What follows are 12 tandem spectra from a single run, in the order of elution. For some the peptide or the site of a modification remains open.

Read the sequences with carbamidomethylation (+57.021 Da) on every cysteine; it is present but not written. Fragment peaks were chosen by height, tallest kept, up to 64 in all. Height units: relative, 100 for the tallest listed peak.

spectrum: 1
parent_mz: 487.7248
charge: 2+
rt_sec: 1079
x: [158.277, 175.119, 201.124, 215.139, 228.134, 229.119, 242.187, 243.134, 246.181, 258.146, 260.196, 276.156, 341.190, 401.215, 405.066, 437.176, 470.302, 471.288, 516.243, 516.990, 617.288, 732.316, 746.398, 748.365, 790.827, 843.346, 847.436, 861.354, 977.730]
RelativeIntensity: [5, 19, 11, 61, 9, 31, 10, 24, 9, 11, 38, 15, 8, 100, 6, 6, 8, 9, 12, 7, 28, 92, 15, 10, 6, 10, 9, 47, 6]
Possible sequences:
  IEDTDPER, 99%
Modified residues: none
Monoisotopic mass: 973.4353 Da
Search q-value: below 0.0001
From protein: Glutamate--tRNA ligase (gltX, O67271)
Species: Aquifex aeolicus
Observed mass: 973.435 Da
Residues whose order the peaks leave open: P6-E7
Marked peaks:
ion	m/z
y1	175.119
a2	215.139
b2	243.134
y3	401.215
y4	516.243
y5	617.288
y6	732.316
y7-H2O	843.346
y7	861.354

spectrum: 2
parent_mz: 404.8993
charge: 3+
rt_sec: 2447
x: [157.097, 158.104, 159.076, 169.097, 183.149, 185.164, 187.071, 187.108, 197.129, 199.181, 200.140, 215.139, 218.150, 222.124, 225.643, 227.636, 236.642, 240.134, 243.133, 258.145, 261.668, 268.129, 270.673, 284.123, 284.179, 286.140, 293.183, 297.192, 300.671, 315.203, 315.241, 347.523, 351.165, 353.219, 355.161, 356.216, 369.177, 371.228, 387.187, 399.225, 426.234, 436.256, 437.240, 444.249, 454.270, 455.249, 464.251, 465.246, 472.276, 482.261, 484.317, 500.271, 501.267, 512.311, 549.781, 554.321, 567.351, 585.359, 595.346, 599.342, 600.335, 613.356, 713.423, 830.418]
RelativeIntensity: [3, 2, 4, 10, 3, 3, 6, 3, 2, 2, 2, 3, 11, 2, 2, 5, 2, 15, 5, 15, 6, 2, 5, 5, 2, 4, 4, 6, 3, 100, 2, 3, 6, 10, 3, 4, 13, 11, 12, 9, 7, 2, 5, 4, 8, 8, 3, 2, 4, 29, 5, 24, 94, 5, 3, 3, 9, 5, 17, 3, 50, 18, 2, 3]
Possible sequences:
  EKEILVGEPAK, 99%
Modified residues: none
Monoisotopic mass: 1211.6762 Da
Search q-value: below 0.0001
From protein: Chaperone protein DnaK (dnaK, O67118)
Species: Aquifex aeolicus
Observed mass: 1211.676 Da
Residues whose order the peaks leave open: E1-K2, A10-K11
Marked peaks:
ion	m/z
int. VG	157.097
y3++	158.104
int. GE-CO	159.076
int. PA	169.097
int. GE	187.071
y2-H2O	200.140
int. EI-CO	215.139
y2	218.150
b2-H2O	240.134
int. EI	243.133
b2	258.145
int. VGE-H2O	268.129
int. GEP	284.123
int. VGE	286.140
y3-H2O	297.192
y6++	300.671
y3	315.203
int. KEI-H2O	353.219
int. GEPA	355.161
int. EIL	356.216
b3-H2O	369.177
int. KEI	371.228
b3	387.187
p-NH3+++	399.225
y4-H2O	426.234
y4	444.249
a4	472.276
b4-H2O	482.261
b4	500.271
y5	501.267
a5	585.359
b5-H2O	595.346
y6	600.335
b5	613.356
y7	713.423

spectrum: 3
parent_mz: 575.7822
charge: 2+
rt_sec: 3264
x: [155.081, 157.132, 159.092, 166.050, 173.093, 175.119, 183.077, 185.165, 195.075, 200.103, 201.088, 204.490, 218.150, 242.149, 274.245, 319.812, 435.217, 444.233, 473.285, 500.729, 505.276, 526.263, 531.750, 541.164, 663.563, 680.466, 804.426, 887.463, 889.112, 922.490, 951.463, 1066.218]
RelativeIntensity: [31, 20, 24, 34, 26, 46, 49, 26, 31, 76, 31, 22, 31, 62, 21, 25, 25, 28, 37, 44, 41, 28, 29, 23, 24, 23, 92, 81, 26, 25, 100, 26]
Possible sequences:
  AQM(ox)GEITWAK, 90%
Modified residues: oxidation on M3
Monoisotopic mass: 1149.5488 Da
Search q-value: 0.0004
From protein: Succinate dehydrogenase flavoprotein subunit (frdA, O66855)
Species: Aquifex aeolicus
Observed mass: 1149.550 Da
Residues whose order the peaks leave open: A1-Q2, G4-I6, T7-W8, A9-K10
Marked peaks:
ion	m/z
imm W	159.092
b2-NH3	183.077
b2	200.103
y2	218.150
y4	505.276
y9-NH3++	531.750
y7	804.426
y8-CH4SO	887.463
y8	951.463

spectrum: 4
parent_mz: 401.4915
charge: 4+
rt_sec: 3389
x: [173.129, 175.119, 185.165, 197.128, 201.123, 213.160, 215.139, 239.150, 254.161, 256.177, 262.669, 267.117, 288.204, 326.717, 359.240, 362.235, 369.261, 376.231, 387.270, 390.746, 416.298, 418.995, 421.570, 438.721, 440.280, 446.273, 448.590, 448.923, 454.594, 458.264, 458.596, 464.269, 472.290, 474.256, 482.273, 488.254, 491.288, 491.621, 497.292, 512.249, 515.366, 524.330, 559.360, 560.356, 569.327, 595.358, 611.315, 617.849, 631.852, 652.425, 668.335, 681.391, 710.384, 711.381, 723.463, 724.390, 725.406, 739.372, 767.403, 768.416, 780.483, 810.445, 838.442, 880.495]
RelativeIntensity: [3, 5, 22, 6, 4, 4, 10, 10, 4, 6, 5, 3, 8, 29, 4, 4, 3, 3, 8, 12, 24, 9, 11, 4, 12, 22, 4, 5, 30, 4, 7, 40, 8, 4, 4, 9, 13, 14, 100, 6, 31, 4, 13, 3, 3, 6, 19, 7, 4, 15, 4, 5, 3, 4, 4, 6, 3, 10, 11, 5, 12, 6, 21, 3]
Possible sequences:
  LVRPEEVGAHVLRK, 99%
Modified residues: none
Monoisotopic mass: 1601.9366 Da
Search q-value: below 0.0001
From protein: Chaperone protein DnaK (dnaK, O67118)
Species: Aquifex aeolicus
Observed mass: 1601.937 Da
Residues whose order the peaks leave open: L12-K14
Marked peaks:
ion	m/z
a2	185.165
b2	213.160
int. RP	254.161
int. VR	256.177
y5++	326.717
y6++	362.235
b3	369.261
y7++	390.746
y3	416.298
y8++	440.280
y12+++	464.269
int. VRPE	482.273
y13+++	497.292
int. RPEE	512.249
y4	515.366
y10++	569.327
b5	595.358
y11++	617.849
y5	652.425
y6	723.463
y7	780.483
b8	880.495

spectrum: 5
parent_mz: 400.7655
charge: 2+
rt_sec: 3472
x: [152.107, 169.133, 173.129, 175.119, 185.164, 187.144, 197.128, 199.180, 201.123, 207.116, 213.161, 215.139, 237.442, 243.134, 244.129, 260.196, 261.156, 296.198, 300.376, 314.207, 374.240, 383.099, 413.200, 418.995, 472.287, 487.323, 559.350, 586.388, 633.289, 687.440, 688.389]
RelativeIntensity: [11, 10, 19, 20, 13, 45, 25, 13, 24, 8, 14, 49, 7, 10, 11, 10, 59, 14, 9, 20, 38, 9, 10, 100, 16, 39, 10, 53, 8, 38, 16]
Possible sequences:
  LTVLINK, 99%
Modified residues: none
Monoisotopic mass: 799.5167 Da
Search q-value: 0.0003
From protein: Elongation factor 4 (lepA, O67618)
Species: Aquifex aeolicus
Observed mass: 799.516 Da
Residues whose order the peaks leave open: N6-K7
Marked peaks:
ion	m/z
int. TV-CO	173.129
int. VL-CO	185.164
a2	187.144
b2-H2O	197.128
int. TV	201.123
int. VL	213.161
b2	215.139
y2-NH3	244.129
y2	261.156
b3-H2O	296.198
b3	314.207
y3	374.240
y4	487.323
y5	586.388
y6	687.440

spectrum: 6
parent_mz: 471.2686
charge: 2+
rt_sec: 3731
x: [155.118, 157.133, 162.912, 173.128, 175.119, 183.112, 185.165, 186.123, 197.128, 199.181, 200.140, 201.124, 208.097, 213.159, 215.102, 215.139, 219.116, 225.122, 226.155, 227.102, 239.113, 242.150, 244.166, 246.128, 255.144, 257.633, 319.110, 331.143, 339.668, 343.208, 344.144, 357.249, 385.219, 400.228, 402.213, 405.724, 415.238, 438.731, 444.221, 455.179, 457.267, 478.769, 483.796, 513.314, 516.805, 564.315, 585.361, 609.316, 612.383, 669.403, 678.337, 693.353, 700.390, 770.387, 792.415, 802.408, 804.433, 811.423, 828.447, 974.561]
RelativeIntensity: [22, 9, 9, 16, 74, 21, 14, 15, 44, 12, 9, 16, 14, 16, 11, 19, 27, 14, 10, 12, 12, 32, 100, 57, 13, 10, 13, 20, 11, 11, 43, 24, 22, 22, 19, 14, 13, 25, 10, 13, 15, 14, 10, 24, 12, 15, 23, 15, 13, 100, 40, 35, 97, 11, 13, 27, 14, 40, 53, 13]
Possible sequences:
  IQDVELPK, 99%
Modified residues: none
Monoisotopic mass: 940.5229 Da
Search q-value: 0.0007
From protein: ATP-dependent dethiobiotin synthetase BioD (bioD, O66832)
Species: Aquifex aeolicus
Observed mass: 940.523 Da
Residues whose order the peaks leave open: V4-E5, P7-K8
Marked peaks:
ion	m/z
b2-NH3	225.122
y2-H2O	226.155
b2	242.150
y2	244.166
int. DVE	344.144
y3	357.249
y7-H2O++	405.724
y5	585.361
y6	700.390
y7-NH3	811.423
y7	828.447

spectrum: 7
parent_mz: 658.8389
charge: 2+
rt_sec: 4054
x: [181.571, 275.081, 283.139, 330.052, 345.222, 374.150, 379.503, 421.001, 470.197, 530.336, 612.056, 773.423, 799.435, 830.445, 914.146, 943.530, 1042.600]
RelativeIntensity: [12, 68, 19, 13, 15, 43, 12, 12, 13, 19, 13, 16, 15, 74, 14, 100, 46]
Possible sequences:
  NCVIGNNTVIGR, 90%
Modified residues: only the fixed ones
Monoisotopic mass: 1315.6667 Da
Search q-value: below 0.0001
From protein: Mannose-1-phosphate guanyltransferase (mpg, O66933)
Species: Aquifex aeolicus
Observed mass: 1315.663 Da
Residues whose order the peaks leave open: N1-C2, N6-V9, I10-R12
Marked peaks:
ion	m/z
b2	275.081
y3	345.222
b3	374.150
y7	773.423
y8	830.445
y9	943.530
y10	1042.600

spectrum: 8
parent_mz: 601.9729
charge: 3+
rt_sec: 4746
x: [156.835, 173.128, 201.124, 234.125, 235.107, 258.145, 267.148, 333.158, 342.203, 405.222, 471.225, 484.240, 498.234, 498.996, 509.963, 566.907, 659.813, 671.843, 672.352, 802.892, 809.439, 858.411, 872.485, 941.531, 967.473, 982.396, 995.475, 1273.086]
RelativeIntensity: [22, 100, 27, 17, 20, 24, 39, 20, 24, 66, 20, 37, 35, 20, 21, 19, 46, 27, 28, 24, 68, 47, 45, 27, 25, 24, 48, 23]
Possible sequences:
  DRDPLFGGHPPEPIEK, 60%
  something unlisted, 40%
Observed mass: 1802.897 Da
Marked peaks:
ion	m/z
y2-H2O	258.145
y7++	405.222
b9++	498.234
b12++	659.813
y7	809.439
b8	858.411
a9	967.473
b9	995.475

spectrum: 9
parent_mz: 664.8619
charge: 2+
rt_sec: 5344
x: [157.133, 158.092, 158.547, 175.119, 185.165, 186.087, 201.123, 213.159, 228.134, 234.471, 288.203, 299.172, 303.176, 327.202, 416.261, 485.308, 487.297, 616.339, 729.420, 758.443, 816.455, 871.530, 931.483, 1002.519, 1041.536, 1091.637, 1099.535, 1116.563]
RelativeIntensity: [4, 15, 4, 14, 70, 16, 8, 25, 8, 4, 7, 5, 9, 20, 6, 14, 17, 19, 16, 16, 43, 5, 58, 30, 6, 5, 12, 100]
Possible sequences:
  VINADSLEAIQR, 99%
Modified residues: none
Monoisotopic mass: 1327.7096 Da
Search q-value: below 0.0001
From protein: Sulfur oxygenase reductase (sor, O66762)
Species: Aquifex aeolicus
Observed mass: 1327.709 Da
Residues whose order the peaks leave open: V1-I2
Marked peaks:
ion	m/z
y1-NH3	158.092
y1	175.119
a2	185.165
int. NA	186.087
int. SL	201.123
b2	213.159
int. IN	228.134
int. INA	299.172
y2	303.176
b3	327.202
y3	416.261
y4	487.297
y5	616.339
y6	729.420
y7	816.455
y8	931.483
y9	1002.519
y10-NH3	1099.535
y10	1116.563

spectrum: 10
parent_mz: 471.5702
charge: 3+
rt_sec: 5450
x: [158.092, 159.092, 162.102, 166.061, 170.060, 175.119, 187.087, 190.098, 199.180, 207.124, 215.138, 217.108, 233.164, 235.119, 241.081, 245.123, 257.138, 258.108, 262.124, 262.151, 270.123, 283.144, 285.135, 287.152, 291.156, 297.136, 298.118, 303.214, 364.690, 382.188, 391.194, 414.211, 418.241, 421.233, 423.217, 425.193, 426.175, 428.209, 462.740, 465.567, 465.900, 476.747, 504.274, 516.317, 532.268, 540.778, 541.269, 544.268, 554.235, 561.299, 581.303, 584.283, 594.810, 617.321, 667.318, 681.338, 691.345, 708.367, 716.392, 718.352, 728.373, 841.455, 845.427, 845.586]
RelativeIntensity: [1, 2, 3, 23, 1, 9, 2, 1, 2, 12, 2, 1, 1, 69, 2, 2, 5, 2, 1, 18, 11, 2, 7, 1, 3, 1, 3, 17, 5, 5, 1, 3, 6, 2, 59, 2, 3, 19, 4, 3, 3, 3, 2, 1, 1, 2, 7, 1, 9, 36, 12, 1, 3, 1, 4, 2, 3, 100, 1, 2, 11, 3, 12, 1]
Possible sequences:
  QWQELFYDKR, 99%
Modified residues: none
Monoisotopic mass: 1411.6884 Da
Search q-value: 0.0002
From protein: Acetolactate synthase (ilvB, O66759)
Species: Aquifex aeolicus
Observed mass: 1411.689 Da
Residues whose order the peaks leave open: Q1-E4
Marked peaks:
ion	m/z
y1-NH3	158.092
imm W	159.092
y1	175.119
a2	287.152
y4++	291.156
b2-H2O	297.136
b2-NH3	298.118
y2	303.214
y5++	364.690
y3	418.241
y6++	421.233
b3-H2O	425.193
b3-NH3	426.175
p-H2O+++	465.567
p-H2O+++ 13C	465.900
y7-H2O++	476.747
y8-H2O++	540.778
y8-NH3++	541.269
b4-H2O	554.235
y4	581.303
b5-H2O	667.318
y5	728.373
y6	841.455

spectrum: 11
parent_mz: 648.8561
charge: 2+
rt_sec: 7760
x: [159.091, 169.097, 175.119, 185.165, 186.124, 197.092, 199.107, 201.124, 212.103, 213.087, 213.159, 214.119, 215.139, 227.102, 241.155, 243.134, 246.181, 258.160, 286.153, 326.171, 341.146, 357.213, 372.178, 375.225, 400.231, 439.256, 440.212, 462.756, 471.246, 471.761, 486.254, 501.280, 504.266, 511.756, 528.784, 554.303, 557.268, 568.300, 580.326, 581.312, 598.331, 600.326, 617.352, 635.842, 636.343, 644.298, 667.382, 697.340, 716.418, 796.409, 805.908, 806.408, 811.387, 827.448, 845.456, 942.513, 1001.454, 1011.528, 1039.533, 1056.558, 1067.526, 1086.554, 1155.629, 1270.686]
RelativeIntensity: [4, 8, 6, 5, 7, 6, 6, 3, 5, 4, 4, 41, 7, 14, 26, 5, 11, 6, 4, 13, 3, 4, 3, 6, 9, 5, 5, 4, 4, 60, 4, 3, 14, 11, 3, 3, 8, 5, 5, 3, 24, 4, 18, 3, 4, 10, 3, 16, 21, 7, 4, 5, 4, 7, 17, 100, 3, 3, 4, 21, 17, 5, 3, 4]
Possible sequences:
  (ac)-VVNPEVIEEVK, 99%
Modified residues: acetylation on the N-terminus
Monoisotopic mass: 1295.6973 Da
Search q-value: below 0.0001
From protein: Pyruvate carboxylase c-terminal domain (pycA, O67484)
Species: Aquifex aeolicus
Observed mass: 1295.698 Da
Residues whose order the peaks leave open: V10-K11
Marked peaks:
ion	m/z
int. VN-CO	186.124
int. PE-CO	199.107
int. NP	212.103
a2	213.159
int. VN	214.119
int. IE-CO	215.139
int. PE	227.102
b2	241.155
int. IE	243.134
y2	246.181
int. PEV	326.171
int. NPE	341.146
y3-H2O	357.213
int. IEE	372.178
y3	375.225
int. PEVI	439.256
int. VNPE	440.212
y8-H2O++	462.756
int. EVIE	471.246
y8++	471.761
y4-H2O	486.254
y4	504.266
y9++	528.784
int. PEVIE	568.300
y5-NH3	600.326
y5	617.352
int. PEVIEE	697.340
y6	716.418
y7-H2O	827.448
y7	845.456
y8	942.513
y9-NH3	1039.533
y9	1056.558
y10	1155.629

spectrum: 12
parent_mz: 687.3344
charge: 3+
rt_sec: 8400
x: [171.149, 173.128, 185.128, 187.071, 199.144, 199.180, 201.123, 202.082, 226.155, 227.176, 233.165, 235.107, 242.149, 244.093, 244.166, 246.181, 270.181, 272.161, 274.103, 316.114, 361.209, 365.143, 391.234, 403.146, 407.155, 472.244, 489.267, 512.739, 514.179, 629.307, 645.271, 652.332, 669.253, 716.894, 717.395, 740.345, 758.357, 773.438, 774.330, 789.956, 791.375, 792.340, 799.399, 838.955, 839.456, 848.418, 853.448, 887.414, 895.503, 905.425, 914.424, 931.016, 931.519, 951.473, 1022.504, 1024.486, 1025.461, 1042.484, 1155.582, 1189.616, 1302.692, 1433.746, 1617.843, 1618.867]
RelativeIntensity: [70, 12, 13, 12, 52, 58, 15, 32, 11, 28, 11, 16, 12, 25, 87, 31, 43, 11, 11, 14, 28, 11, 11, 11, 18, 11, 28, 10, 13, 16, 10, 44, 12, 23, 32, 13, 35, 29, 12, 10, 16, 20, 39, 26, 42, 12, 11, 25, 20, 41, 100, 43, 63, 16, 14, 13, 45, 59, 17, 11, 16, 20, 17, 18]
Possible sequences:
  ILSEGEEFLQDFYQDVK, 99%
Modified residues: none
Monoisotopic mass: 2058.9786 Da
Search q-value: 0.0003
From protein: Uncharacterized protein (aq_397, O66716)
Species: Aquifex aeolicus
Observed mass: 2058.981 Da
Residues whose order the peaks leave open: S3-E7, V16-K17
Marked peaks:
ion	m/z
a2	199.180
b2	227.176
y2	246.181
int. SEG	274.103
int. EGE	316.114
y3	361.209
int. SEGE	403.146
int. YQD	407.155
y4-NH3	472.244
y4	489.267
y8-H2O++	512.739
y5	652.332
b7-H2O	740.345
b7	758.357
y6	799.399
b8-H2O	887.414
b8	905.425
y7	914.424
y8-NH3	1025.461
y8	1042.484

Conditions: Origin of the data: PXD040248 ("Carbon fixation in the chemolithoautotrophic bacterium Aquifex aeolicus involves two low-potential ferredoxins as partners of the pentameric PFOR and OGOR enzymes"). Species of origin: Aquifex aeolicus. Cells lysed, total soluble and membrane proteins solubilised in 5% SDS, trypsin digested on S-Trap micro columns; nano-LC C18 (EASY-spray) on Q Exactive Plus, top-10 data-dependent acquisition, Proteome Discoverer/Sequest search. The sample: strain: VF5; material: cells; medium: SME mineral medium with H2/CO2 and thiosulfate; time: late exponential phase; extract: soluble fraction. Digested with trypsin. Fragmentation used: HCD.